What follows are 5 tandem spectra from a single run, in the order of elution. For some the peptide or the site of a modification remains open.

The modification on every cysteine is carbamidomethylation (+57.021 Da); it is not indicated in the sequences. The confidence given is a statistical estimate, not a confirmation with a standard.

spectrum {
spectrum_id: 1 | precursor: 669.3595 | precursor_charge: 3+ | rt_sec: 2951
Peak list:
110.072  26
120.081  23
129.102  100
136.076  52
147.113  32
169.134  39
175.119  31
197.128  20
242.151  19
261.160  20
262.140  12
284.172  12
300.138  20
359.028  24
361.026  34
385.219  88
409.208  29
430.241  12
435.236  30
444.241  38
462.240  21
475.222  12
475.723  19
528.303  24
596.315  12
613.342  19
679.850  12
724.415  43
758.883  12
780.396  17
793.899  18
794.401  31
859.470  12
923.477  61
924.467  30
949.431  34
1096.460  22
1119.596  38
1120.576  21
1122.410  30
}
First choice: RLDPNKYPVPENWLHK (prob. 90%)
Fragment ions:
| m/z | ion |
|---|---|
| 147.113 | y1 |
| 284.172 | y2 |
| 923.477 | y7 |
| 462.240 | y7(2+) |
| 1119.596 | y9 |
| 385.219 | b3 |
| 596.315 | b5 |
| 724.415 | b6 |
| 444.241 | b7(2+) |
| 129.102 | y1-H2O |
| 435.236 | b7-H2O(2+) |
| 110.072 | imm(H) |
| 136.076 | imm(Y) |

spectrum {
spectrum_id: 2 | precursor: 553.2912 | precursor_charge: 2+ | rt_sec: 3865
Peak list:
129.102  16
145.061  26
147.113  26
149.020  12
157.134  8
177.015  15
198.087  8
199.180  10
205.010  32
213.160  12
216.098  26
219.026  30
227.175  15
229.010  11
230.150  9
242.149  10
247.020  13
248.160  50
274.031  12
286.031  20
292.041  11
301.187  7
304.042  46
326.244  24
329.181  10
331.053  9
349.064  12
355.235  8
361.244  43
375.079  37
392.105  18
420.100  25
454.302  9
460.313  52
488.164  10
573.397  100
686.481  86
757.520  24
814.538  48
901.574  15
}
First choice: unidentified

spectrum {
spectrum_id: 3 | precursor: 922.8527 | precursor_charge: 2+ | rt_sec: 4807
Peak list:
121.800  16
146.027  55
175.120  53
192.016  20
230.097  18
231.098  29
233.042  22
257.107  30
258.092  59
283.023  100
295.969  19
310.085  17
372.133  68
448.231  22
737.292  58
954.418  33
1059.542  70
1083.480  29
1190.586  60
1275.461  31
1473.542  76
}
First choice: unidentified

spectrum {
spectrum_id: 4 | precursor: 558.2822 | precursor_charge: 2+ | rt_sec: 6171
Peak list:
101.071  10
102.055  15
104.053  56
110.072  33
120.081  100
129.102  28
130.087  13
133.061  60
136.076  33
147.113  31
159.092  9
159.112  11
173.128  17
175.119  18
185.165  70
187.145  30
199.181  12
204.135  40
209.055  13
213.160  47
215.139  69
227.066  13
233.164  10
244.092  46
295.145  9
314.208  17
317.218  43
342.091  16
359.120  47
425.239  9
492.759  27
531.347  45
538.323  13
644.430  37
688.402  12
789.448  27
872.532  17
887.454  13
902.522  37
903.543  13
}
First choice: none found

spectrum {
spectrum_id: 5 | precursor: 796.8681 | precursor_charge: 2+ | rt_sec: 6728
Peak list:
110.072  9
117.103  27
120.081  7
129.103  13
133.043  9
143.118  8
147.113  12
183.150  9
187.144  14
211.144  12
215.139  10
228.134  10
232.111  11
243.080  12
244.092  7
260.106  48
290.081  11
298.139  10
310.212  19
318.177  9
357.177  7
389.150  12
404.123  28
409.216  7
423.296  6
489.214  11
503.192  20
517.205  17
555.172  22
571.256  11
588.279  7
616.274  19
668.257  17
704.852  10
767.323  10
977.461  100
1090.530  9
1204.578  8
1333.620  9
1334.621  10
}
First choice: no reliable match

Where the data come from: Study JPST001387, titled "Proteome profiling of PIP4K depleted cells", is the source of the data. The sample analysed here came from Homo sapiens. The sample: strain: U2OS; material: cells. The enzyme used for digestion was trypsin. Acquired on Q Exactive.